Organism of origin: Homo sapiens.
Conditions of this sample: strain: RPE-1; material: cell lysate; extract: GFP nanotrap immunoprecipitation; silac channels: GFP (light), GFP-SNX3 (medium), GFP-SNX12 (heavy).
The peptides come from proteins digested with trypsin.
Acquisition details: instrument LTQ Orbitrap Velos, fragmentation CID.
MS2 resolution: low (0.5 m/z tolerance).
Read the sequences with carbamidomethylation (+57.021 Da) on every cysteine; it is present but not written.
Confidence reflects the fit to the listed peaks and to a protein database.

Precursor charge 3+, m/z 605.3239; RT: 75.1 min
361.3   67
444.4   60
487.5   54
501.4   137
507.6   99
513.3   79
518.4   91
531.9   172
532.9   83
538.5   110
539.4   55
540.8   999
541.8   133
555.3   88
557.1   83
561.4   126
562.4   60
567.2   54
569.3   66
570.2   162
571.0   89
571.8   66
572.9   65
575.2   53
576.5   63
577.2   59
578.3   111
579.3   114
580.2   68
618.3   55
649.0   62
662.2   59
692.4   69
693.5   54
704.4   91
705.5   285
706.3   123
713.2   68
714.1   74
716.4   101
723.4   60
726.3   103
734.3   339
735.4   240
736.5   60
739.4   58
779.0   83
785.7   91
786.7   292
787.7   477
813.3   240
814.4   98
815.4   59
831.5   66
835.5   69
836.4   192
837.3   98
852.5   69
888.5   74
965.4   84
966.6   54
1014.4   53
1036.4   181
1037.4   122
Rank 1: TPLTHALPGLSEQEGQK(+8.01) - 65%
Fragment ions: 726.3 (y6), 813.3 (y7), 540.8 (y10^2), 734.3 (b7), 831.5 (b8), 888.5 (b9), 501.4 (b10^2), 579.3 (y5-H2O), 716.4 (b7-H2O), 814.4 (y7 isotope)